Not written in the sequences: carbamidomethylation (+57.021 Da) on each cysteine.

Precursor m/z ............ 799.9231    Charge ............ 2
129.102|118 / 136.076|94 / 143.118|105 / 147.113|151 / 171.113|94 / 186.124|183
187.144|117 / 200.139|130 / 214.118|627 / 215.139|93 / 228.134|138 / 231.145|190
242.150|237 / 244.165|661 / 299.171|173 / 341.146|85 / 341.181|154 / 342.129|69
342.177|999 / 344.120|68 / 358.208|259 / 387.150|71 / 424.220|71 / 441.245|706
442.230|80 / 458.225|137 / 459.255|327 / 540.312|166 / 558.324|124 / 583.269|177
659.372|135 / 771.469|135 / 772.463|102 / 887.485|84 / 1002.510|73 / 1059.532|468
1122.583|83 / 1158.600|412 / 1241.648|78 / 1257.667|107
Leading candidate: [Carbamyl]-GIQVVGDDLTVTNPK, confident
Mods: carbamylation on the N-terminus
Formula: C68H115N19O25
Precursor mass error: +0.3 ppm
Source protein: Alpha-enolase (ENO1, P06733)
Protein positions: 312-326
Species: Homo sapiens
Order taken from the database: G1-I2
Assignments: 147.113 y1 | 244.165 y2 | 358.208 y3 | 459.255 y4 | 558.324 y5 | 659.372 y6 | 772.463 y7 | 887.485 y8 | 1002.510 y9 | 1059.532 y10 | 1158.600 y11 | 1257.667 y12 | 214.118 b2 | 342.177 b3 | 441.245 b4 | 540.312 b5 | 129.102 y1-H2O | 341.181 y3-NH3 | 442.230 y4-NH3 | 424.220 b4-NH3 | 1122.583 b11-H2O | 186.124 a2 | 187.144 LT-CO internal | 200.139 QV-CO internal | 215.139 LT internal | 228.134 QV internal | 242.150 IQ internal | 387.150 VGDD internal

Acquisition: In terms of species, the sample is from Homo sapiens. The sample: clinical group: histologically normal; time: adult; material: monocytes; extract: basic reversed-phase peptide fractionation; method: basic reversed-phase fractionation, LTQ Orbitrap Elite; fraction: 04. Note that fragmentation was by HCD.